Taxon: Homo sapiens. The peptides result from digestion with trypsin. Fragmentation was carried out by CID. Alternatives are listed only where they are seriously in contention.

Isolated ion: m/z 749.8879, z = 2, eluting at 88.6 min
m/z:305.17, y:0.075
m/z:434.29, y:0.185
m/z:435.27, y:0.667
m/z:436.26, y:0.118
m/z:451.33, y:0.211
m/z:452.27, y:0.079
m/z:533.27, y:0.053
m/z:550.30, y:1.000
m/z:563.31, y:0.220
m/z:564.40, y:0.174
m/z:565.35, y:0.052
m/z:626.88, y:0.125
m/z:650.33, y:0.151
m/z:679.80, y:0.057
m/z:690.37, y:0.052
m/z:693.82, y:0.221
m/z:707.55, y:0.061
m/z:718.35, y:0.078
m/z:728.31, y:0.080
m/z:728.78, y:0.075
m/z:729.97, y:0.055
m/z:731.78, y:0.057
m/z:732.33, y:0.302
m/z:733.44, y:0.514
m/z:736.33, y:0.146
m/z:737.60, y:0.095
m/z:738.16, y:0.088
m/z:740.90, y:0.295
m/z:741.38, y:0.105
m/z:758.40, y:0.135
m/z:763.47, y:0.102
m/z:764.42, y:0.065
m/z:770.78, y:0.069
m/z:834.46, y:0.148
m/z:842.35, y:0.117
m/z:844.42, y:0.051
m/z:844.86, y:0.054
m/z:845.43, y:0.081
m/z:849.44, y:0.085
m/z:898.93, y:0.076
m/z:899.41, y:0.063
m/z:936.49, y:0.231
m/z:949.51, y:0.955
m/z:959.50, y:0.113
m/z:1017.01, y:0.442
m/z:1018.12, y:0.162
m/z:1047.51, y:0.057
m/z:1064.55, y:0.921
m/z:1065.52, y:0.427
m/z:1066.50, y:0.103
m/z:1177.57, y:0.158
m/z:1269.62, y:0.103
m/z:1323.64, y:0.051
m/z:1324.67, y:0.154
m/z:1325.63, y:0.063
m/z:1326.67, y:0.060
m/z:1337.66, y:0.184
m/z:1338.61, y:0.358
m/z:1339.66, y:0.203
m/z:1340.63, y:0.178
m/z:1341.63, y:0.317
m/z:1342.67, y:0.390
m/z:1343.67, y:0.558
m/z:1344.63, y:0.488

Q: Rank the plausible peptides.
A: (tmtpro)-EESLADDLFR
Certainty: 99%

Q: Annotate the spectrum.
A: y2-NH3 (305.17); y3 (435.27); y9++ (533.27); y4 (550.30); b2 (563.31); b3 (650.33); y6-H2O (718.35); precursor-H2O++ (740.90); precursor-NH3++ (741.38); b5 (834.46); y7 (849.44); y8 (936.49); b6 (949.51); y9-H2O (1047.51); b7 (1064.55); y9 (1065.52); b8 (1177.57); b9 (1324.67)

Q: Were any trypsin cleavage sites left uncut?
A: None present.

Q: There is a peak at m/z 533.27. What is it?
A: It is y9++ at m/z 533.27: the last 9 residues (ESLADDLFR), charge 2+.

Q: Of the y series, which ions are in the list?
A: y3, y4, y7, y8 and y9.

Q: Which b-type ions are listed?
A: b2, b3, b5, b6, b7, b8 and b9.